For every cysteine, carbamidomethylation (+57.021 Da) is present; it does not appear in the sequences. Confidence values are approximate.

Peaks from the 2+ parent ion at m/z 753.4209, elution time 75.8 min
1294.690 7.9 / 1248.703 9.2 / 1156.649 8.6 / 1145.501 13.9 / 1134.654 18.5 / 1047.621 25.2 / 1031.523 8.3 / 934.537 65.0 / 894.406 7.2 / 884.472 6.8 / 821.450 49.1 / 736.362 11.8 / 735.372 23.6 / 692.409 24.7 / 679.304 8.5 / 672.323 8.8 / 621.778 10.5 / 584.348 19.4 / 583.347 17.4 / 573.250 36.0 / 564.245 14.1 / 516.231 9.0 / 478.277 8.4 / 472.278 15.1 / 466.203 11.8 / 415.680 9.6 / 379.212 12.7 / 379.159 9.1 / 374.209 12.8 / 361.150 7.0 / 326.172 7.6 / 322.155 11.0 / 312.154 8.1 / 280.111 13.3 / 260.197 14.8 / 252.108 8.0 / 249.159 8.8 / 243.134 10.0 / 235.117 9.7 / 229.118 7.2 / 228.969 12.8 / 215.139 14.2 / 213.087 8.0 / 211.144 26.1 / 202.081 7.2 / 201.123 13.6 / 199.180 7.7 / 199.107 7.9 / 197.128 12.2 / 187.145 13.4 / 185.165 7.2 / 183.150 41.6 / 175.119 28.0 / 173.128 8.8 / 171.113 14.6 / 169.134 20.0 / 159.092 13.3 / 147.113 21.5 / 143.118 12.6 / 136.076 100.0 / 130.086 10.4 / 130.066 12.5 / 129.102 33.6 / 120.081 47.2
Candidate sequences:
#1 LGSNSLLETLVFGR	0.99
Mass error: +1.5 ppm; Share of listed intensity explained: 29%; Cleavages seen: 10 of 13; Neutral mass: 1504.827 Da; Residues whose order the peaks leave open: L1-G2, T9-L10, F12-G13
Ions assigned: y1 at 175.12, y3 at 379.21, y4 at 478.28, y6 at 692.41, y7 at 821.45, y8 at 934.54, y9 at 1047.62, y10 at 1134.65, y11 at 1248.70, b2 at 171.11, a2 at 143.12, imm(F) at 120.08

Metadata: The sample: organism: Metallosphaera javensis; material: whole cells; treatment: none (host monoculture). The proteins were cleaved with trypsin. The instrument in this experiment was Orbitrap Exploris 480; ions were fragmented by HCD.